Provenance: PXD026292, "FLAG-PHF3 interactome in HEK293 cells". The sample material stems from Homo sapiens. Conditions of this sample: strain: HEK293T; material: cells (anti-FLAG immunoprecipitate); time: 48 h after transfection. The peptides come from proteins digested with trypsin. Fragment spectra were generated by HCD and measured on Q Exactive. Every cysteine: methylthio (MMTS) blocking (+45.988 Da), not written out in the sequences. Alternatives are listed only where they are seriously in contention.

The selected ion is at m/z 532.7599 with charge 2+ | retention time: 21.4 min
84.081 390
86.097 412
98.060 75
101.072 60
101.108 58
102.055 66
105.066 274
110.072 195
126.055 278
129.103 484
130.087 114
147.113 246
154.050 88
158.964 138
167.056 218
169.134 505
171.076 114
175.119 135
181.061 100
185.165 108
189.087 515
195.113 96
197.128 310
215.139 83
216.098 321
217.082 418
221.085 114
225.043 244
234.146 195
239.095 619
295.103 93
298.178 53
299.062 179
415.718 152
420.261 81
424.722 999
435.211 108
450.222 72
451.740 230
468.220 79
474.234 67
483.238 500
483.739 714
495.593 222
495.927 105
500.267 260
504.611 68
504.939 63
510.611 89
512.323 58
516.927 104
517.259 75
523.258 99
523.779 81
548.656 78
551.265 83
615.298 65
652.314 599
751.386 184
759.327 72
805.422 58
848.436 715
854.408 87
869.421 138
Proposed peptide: SQ[+0.9840]PVTTSESK - 0.98
Molecular formula: C43H73N11O20
Monoisotopic mass: 1063.5033 Da
Share of listed intensity explained: 40%
Protein's organism: Homo sapiens
Observed mass: 1063.505 Da
Fragment assignments:
84.081 390 immonium K-NH3
86.097 412 ?
98.060 75 ?
101.072 60 ?
101.108 58 immonium K
102.055 66 immonium E
105.066 274 ?
110.072 195 ?
126.055 278 ?
129.103 484 y1-H2O
130.087 114 y1-NH3
147.113 246 y1
154.050 88 ?
158.964 138 ?
167.056 218 ?
169.134 505 ?
171.076 114 ?
175.119 135 ?
181.061 100 ?
185.165 108 ?
189.087 515 a2
195.113 96 ?
197.128 310 ?
215.139 83 ?
216.098 321 ?
217.082 418 b2
221.085 114 ?
225.043 244 ?
234.146 195 y2
239.095 619 ?
295.103 93 ?
298.178 53 internal PVT
299.062 179 ?
415.718 152 y8-H2O++
420.261 81 ?
424.722 999 y8++
435.211 108 ?
450.222 72 y4
451.740 230 ?
468.220 79 ?
474.234 67 ?
483.238 500 ?
483.739 714 ?
495.593 222 ?
495.927 105 ?
500.267 260 ?
504.611 68 ?
504.939 63 ?
510.611 89 ?
512.323 58 ?
516.927 104 ?
517.259 75 ?
523.258 99 ?
523.779 81 ?
548.656 78 ?
551.265 83 y5
615.298 65 b6
652.314 599 y6
751.386 184 y7
759.327 72 ?
805.422 58 ?
848.436 715 y8
854.408 87 ?
869.421 138 ?